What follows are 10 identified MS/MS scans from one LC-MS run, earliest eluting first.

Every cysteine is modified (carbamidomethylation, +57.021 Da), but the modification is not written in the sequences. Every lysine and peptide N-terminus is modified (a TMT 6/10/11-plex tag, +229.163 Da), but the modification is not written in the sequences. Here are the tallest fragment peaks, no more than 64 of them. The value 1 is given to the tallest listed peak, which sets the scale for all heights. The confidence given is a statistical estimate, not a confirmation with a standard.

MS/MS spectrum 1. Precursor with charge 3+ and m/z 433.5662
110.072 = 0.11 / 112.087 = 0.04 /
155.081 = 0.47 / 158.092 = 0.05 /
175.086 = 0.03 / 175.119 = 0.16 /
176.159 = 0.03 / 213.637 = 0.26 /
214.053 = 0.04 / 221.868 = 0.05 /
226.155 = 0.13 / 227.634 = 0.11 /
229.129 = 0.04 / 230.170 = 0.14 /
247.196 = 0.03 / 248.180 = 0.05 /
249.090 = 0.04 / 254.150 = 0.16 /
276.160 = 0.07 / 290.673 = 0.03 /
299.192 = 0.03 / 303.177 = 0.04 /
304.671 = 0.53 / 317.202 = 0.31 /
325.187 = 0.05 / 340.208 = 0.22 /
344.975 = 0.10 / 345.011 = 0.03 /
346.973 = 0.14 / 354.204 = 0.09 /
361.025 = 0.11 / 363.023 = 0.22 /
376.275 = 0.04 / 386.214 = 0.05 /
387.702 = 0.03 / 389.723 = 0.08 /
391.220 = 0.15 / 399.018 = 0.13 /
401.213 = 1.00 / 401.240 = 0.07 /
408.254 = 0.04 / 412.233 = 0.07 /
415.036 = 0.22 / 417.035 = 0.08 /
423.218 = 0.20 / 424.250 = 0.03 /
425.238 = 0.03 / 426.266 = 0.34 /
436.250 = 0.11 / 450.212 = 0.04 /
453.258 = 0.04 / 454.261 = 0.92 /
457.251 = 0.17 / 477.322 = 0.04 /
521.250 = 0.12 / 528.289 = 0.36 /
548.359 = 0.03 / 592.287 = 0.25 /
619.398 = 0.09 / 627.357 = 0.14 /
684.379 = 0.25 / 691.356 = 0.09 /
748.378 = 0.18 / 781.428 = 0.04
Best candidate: SHPGVAAM[Oxidation]QR
Match confidence: almost certain
Ion assignments:
- 175.12: y1
- 303.18: y2
- 450.21: y3
- 521.25: y4
- 592.29: y5
- 691.36: y6
- 748.38: y7
- 423.22: y8^2
- 317.20: b1
- 454.26: b2
- 227.63: b2^2
- 276.16: b3^2
- 304.67: b4^2
- 354.20: b5^2
- 389.72: b6^2
- 425.24: b7^2
- 158.09: y1-NH3
- 386.21: y3-CH4SO
- 457.25: y4-CH4SO
- 528.29: y5-CH4SO
- 627.36: y6-CH4SO
- 684.38: y7-CH4SO
- 781.43: y8-CH4SO
- 391.22: y8-CH4SO^2
- 436.25: b2-H2O
- 426.27: a2
- 412.23: precursor-CH4SO^3
- 155.08: PG internal
- 254.15: PGV internal
- 325.19: PGVA internal
- 110.07: Imm-H
- 112.09: Imm-R-NH3
- 230.17: intact tag

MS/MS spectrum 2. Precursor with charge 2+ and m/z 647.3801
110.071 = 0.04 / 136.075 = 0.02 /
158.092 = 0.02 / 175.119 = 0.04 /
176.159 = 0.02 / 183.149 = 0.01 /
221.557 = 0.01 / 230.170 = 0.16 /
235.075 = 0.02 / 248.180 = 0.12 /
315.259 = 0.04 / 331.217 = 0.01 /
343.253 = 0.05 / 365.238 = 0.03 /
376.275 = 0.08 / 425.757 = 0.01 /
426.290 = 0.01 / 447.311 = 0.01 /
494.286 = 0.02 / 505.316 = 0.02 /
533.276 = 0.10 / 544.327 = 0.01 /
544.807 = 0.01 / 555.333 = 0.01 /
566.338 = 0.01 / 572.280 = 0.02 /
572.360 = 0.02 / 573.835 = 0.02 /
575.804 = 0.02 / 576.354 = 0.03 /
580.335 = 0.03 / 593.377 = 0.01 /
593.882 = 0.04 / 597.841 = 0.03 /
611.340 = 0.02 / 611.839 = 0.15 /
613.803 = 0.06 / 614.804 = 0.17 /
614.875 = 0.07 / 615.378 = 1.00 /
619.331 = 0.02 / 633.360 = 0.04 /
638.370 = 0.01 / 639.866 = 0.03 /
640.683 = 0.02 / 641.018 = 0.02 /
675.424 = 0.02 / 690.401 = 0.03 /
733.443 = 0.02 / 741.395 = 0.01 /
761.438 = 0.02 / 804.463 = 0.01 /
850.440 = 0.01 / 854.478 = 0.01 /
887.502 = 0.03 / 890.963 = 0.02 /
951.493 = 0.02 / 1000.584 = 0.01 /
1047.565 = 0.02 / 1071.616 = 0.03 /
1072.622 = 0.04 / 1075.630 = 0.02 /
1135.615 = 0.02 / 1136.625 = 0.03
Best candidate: LM[Oxidation]EVAEK
Match confidence: highly likely
Ion assignments:
- 376.28: y1
- 505.32: y2
- 576.35: y3
- 675.42: y4
- 804.46: y5
- 951.49: y6
- 343.25: b1
- 619.33: b3
- 887.50: y6-CH4SO
- 426.29: b2-CH4SO
- 555.33: b3-CH4SO
- 854.48: b6-CH4SO
- 315.26: a1
- 615.38: precursor-CH4SO^2
- 638.37: precursor-H2O^2
- 230.17: intact tag

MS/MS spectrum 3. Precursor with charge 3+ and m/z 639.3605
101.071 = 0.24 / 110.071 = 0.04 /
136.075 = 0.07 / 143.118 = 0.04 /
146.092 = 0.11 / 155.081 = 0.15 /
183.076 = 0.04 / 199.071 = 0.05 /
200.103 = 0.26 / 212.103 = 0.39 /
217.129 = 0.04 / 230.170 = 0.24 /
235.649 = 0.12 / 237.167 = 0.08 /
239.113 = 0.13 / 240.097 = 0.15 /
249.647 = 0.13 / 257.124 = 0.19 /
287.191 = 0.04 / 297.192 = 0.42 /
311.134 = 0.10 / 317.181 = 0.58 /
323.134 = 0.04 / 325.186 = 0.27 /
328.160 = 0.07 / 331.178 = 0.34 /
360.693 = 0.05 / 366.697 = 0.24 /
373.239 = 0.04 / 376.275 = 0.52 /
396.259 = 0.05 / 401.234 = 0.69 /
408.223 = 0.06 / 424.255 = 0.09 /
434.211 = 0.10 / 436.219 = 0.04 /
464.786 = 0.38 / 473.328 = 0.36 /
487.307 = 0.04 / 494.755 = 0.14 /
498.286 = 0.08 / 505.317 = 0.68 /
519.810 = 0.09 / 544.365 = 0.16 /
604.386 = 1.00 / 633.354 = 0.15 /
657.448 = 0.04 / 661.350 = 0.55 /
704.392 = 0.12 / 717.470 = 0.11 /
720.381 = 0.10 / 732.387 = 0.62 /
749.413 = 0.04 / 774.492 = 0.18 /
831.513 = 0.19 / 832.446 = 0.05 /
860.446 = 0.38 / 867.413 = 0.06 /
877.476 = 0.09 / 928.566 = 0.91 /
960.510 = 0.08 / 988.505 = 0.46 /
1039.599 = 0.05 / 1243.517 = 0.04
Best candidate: GNPYAQQPGGIVEK
Match confidence: almost certain
Ion assignments:
- 376.28: y1
- 505.32: y2
- 604.39: y3
- 717.47: y4
- 774.49: y5
- 831.51: y6
- 928.57: y7
- 464.79: y7^2
- 287.19: b1
- 401.23: b2
- 498.29: b3
- 661.35: b4
- 732.39: b5
- 860.45: b6
- 988.51: b7
- 487.31: y2-H2O
- 1039.60: y8-NH3
- 519.81: y8-H2O^2
- 749.41: y12-H2O^2
- 373.24: a2
- 704.39: a5
- 832.45: a6
- 960.51: a7
- 633.35: precursor-H2O^3
- 155.08: PG internal
- 200.10: AQ internal
- 212.10: NP internal
- 257.12: QQ internal
- 325.19: PGGI internal
- 328.16: AQQ internal
- 424.26: PGGIV internal
- 101.07: Imm-Q
- 136.08: Imm-Y
- 230.17: intact tag

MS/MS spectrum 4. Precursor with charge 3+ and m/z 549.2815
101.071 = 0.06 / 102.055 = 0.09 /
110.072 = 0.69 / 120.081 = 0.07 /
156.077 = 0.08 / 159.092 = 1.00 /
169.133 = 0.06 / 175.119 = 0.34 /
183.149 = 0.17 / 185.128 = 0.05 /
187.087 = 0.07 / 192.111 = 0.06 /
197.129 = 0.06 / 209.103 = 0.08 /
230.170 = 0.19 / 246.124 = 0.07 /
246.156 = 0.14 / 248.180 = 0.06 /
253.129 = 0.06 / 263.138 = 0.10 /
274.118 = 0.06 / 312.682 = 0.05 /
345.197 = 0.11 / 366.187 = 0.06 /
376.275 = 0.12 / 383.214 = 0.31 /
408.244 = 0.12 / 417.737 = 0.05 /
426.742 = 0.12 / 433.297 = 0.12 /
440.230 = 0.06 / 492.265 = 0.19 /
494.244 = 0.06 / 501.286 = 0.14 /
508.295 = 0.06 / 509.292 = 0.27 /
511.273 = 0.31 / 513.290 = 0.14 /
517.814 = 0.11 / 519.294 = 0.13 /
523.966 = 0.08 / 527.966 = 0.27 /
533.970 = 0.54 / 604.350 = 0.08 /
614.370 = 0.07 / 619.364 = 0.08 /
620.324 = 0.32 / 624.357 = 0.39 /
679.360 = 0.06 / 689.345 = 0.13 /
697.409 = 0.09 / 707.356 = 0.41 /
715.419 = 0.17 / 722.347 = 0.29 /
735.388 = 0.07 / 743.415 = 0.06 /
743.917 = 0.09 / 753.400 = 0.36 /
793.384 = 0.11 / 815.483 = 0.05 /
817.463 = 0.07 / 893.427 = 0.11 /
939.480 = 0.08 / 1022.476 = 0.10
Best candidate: DFQSWELQHAR
Match confidence: almost certain
Ion assignments:
- 175.12: y1
- 246.16: y2
- 383.21: y3
- 192.11: y3^2
- 511.27: y4
- 624.36: y5
- 312.68: y5^2
- 753.40: y6
- 939.48: y7
- 345.20: b1
- 492.27: b2
- 620.32: b3
- 707.36: b4
- 893.43: b5
- 1022.48: b6
- 366.19: y3-NH3
- 494.24: y4-NH3
- 735.39: y6-H2O
- 689.35: b4-H2O
- 679.36: a4
- 209.10: HA internal
- 246.12: SW-CO internal
- 274.12: SW internal
- 101.07: Imm-Q
- 102.06: Imm-E
- 110.07: Imm-H
- 120.08: Imm-F
- 159.09: Imm-W
- 230.17: intact tag

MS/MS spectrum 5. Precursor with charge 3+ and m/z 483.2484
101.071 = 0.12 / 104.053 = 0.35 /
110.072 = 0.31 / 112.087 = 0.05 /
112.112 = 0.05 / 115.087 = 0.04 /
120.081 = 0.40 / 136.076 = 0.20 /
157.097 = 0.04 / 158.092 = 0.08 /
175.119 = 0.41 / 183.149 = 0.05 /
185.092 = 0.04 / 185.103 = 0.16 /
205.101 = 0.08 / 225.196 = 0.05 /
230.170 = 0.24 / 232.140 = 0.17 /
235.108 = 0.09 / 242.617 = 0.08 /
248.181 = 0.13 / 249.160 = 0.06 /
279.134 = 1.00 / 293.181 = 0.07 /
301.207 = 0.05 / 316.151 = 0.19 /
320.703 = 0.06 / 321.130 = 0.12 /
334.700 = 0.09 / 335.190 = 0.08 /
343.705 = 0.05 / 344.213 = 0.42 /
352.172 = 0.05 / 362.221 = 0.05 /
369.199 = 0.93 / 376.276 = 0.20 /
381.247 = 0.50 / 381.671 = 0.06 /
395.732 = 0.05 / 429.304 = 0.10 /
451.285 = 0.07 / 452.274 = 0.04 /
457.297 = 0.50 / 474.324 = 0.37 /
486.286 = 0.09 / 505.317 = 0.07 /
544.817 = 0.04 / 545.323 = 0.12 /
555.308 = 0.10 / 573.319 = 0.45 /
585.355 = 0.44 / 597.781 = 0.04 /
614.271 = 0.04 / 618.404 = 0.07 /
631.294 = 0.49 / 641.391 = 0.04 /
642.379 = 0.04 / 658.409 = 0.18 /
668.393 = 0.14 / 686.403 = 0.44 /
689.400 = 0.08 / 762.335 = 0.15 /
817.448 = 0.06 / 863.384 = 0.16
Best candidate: NLQTMFDHGR
Match confidence: almost certain
Ion assignments:
- 175.12: y1
- 232.14: y2
- 369.20: y3
- 185.10: y3^2
- 242.62: y4^2
- 631.29: y5
- 316.15: y5^2
- 762.34: y6
- 381.67: y6^2
- 863.38: y7
- 344.21: b1
- 457.30: b2
- 585.36: b3
- 686.40: b4
- 817.45: b5
- 158.09: y1-NH3
- 352.17: y3-NH3
- 614.27: y5-NH3
- 668.39: b4-H2O
- 429.30: a2
- 658.41: a4
- 101.07: Imm-Q
- 104.05: Imm-M
- 110.07: Imm-H
- 112.09: Imm-R-NH3
- 120.08: Imm-F
- 230.17: intact tag

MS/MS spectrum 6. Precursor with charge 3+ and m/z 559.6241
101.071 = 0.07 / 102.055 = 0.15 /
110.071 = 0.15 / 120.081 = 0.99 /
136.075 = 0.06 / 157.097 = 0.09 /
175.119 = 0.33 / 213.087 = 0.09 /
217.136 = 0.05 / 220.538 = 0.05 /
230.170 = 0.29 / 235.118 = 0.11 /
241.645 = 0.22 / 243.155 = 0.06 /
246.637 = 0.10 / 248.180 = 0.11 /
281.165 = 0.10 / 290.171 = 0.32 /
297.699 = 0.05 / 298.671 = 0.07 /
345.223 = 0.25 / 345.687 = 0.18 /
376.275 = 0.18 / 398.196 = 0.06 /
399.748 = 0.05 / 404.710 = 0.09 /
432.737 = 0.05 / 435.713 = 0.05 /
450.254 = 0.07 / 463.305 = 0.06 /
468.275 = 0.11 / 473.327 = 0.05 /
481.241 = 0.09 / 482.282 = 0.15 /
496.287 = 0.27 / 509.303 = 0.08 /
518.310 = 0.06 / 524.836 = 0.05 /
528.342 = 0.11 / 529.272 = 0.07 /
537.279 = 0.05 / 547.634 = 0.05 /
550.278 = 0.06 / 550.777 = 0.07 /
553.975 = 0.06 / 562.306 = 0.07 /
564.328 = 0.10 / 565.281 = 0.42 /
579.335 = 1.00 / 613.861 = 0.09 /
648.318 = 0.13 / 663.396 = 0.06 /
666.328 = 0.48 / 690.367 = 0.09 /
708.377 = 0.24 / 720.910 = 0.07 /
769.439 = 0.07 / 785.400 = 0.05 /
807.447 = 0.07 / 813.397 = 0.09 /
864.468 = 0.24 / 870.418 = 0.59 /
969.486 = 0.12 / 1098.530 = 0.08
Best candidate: GYDTFGVEPHGLR
Match confidence: almost certain
Ion assignments:
- 175.12: y1
- 345.22: y3
- 482.28: y4
- 241.65: y4^2
- 579.34: y5
- 290.17: y5^2
- 708.38: y6
- 807.45: y7
- 864.47: y8
- 432.74: y8^2
- 450.25: b2
- 565.28: b3
- 666.33: b4
- 813.40: b5
- 870.42: b6
- 969.49: b7
- 1098.53: b8
- 562.31: y5-NH3
- 690.37: y6-H2O
- 345.69: y6-H2O^2
- 648.32: b4-H2O
- 785.40: a5
- 157.10: GV internal
- 235.12: PH internal
- 102.06: Imm-E
- 110.07: Imm-H
- 120.08: Imm-F
- 136.08: Imm-Y
- 230.17: intact tag

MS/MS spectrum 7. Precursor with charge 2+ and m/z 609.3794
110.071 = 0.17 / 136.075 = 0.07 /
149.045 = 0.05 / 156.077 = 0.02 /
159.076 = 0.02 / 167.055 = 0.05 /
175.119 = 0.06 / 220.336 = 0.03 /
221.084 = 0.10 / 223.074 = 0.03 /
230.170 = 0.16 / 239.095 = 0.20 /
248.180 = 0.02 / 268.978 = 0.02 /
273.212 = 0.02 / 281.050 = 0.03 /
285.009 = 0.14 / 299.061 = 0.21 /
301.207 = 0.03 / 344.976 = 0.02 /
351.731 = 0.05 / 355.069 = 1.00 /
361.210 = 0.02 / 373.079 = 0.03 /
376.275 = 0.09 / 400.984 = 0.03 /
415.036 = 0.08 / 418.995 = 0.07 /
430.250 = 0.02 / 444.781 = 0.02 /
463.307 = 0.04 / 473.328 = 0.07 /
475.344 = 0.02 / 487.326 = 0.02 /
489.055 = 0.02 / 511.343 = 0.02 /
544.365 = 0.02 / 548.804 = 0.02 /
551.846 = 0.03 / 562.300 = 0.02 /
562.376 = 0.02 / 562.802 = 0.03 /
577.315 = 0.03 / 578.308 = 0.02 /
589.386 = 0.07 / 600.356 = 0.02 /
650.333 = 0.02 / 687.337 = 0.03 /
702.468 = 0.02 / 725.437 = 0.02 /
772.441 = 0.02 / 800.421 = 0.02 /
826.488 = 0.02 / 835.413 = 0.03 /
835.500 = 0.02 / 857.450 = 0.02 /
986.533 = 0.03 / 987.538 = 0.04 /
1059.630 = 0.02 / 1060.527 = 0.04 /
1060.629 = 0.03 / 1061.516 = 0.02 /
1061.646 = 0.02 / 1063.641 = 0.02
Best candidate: AEGLLEK
Match confidence: highly likely
Ion assignments:
- 376.28: y1
- 301.21: b1
- 430.25: b2
- 600.36: b4
- 273.21: a1
- 230.17: intact tag

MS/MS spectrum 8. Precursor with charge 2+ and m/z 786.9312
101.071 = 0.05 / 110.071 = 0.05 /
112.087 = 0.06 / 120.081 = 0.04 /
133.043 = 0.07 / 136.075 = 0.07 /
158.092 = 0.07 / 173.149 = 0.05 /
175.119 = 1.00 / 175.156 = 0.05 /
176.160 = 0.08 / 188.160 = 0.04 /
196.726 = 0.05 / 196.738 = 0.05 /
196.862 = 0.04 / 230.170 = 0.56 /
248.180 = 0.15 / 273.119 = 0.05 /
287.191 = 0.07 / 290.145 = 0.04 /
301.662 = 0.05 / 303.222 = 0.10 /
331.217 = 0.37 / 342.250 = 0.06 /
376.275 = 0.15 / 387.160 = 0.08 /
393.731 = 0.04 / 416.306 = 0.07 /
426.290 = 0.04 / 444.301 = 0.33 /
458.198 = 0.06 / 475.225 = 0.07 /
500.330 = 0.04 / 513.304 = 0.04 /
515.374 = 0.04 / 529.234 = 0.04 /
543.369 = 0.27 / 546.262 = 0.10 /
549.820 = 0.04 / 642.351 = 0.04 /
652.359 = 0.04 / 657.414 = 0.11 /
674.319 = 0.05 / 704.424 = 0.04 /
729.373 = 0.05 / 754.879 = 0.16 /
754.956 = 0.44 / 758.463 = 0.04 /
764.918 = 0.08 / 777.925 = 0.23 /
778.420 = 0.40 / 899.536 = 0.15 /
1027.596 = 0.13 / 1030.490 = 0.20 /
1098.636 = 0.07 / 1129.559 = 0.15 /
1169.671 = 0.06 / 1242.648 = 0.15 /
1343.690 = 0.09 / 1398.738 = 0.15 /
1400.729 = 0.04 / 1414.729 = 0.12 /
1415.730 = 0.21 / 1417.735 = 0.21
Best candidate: TLVNELQAANDR
Match confidence: almost certain
Ion assignments:
- 175.12: y1
- 290.15: y2
- 475.23: y4
- 546.26: y5
- 674.32: y6
- 1030.49: y9
- 1129.56: y10
- 1242.65: y11
- 331.22: b1
- 444.30: b2
- 543.37: b3
- 657.41: b4
- 899.54: b6
- 1027.60: b7
- 1098.64: b8
- 1169.67: b9
- 1398.74: b11
- 158.09: y1-NH3
- 273.12: y2-NH3
- 387.16: y3-NH3
- 458.20: y4-NH3
- 529.23: y5-NH3
- 426.29: b2-H2O
- 303.22: a1
- 416.31: a2
- 515.37: a3
- 777.93: precursor-H2O^2
- 778.42: precursor-NH3^2
- 101.07: Imm-Q
- 112.09: Imm-R-NH3
- 230.17: intact tag

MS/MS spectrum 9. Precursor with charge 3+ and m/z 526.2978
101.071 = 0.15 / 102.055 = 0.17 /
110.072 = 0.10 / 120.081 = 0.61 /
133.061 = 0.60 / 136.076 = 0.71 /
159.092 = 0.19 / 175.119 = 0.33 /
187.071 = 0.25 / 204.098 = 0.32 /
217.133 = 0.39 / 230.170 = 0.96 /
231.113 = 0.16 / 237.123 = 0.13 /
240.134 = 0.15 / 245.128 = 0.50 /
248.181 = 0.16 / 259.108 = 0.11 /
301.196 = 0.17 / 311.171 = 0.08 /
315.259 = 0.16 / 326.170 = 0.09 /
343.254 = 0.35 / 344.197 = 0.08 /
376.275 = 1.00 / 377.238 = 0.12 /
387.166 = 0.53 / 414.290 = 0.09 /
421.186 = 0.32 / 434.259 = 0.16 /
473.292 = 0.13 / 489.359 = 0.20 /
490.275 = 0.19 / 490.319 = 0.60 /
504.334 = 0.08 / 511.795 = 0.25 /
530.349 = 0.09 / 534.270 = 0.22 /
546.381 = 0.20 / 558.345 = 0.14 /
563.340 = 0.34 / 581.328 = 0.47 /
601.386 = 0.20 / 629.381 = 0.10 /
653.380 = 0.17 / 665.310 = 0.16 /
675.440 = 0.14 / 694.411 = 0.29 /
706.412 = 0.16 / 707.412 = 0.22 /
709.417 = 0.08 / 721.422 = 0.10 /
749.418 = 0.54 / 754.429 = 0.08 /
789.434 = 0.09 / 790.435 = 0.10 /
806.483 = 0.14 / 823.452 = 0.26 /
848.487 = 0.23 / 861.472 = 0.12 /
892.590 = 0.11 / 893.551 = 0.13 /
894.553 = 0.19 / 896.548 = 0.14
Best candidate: GFFLETYNK
Match confidence: almost certain
Ion assignments:
- 376.28: y1
- 490.32: y2
- 653.38: y3
- 754.43: y4
- 434.26: b2
- 581.33: b3
- 694.41: b4
- 823.45: b5
- 473.29: y2-NH3
- 102.06: Imm-E
- 120.08: Imm-F
- 136.08: Imm-Y
- 230.17: intact tag

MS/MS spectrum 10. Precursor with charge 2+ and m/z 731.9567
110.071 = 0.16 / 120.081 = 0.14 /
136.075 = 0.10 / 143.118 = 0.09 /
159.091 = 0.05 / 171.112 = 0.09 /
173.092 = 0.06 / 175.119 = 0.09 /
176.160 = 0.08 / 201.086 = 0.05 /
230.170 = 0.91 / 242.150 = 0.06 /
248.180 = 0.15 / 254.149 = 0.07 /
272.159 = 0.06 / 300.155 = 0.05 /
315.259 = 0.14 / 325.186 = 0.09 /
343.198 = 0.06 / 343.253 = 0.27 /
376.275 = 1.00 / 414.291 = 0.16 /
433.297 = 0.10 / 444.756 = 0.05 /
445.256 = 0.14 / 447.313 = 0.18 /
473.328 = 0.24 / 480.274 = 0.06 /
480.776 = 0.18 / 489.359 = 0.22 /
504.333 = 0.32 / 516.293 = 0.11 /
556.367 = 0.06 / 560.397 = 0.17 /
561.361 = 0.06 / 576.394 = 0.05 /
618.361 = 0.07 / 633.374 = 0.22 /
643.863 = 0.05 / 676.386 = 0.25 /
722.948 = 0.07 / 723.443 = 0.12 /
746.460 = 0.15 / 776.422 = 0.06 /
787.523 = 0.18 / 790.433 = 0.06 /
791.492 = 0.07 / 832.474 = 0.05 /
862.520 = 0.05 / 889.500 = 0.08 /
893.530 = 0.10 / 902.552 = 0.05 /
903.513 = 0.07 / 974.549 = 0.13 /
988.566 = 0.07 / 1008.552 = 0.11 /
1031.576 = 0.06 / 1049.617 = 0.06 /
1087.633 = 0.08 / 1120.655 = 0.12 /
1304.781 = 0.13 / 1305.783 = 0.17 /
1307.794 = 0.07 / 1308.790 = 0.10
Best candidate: LAFDNLAIK
Match confidence: almost certain
Ion assignments:
- 376.28: y1
- 489.36: y2
- 560.40: y3
- 787.52: y5
- 902.55: y6
- 1049.62: y7
- 1120.66: y8
- 343.25: b1
- 414.29: b2
- 561.36: b3
- 676.39: b4
- 790.43: b5
- 903.51: b6
- 974.55: b7
- 1087.63: b8
- 315.26: a1
- 722.95: precursor-H2O^2
- 723.44: precursor-NH3^2
- 120.08: Imm-F
- 230.17: intact tag
Likely interfering peptide: VNIFEGVM[Oxidation]DGVVAM[Oxidation]PK [z=3] - y2 473.33, b3 556.37, b5 832.47, b6 889.50, b7 988.57

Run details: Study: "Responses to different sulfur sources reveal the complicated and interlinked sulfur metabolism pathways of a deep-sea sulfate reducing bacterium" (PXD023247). Organism(s): Oceanidesulfovibrio marinus. Sample details: run type: fraction series; strain: CS1; material: cells. The enzyme used for digestion was trypsin. The mass spectrometer used was Q Exactive Plus, with HCD as the fragmentation method.